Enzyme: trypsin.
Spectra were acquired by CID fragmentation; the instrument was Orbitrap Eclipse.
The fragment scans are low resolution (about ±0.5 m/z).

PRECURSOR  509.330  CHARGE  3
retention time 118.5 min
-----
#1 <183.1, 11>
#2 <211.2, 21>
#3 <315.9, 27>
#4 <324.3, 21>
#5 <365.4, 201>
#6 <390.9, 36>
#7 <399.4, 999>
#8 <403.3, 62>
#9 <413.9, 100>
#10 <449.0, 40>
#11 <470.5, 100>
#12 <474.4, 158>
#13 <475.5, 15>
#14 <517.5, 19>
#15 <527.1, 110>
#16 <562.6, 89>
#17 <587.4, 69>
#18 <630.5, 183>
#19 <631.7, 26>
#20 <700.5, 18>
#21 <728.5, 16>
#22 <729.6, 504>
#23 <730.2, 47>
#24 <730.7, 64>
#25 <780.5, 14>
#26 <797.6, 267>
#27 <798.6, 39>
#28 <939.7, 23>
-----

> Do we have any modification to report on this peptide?
Yes. Present: a TMTpro tag on the N-terminus.

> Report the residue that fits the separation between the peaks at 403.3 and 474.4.
Difference 71.1, in line with alanine (A) (residue mass 71.0).

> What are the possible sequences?
[+304.2071]-LVLVPLLANNR (high)

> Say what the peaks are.
b(3)++ 315.9, b(4)++ 365.4, y(7)++ 399.4, y(3) 403.3, b(5)++ 413.9, y(8)++ 449.0, b(6)++ 470.5, y(4) 474.4, y(4) iso1 475.5, b(2) 517.5, b(7)++ 527.1, b(8)++ 562.6, y(5) 587.4, b(3) 630.5, b(3) iso1 631.7, y(6) 700.5, b(4) 729.6, y(7) 797.6, y(7) iso1 798.6, b(6) 939.7

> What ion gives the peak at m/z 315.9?
The signal at m/z 315.9 corresponds to b(3)++, namely the first 3 residues (LVL), charge 2+.

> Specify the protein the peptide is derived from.
S-arrestin (Sag, P20443), residues 279 to 289.

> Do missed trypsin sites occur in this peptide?
No.

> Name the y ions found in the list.
y3, y4, y5, y6, y7 and y8.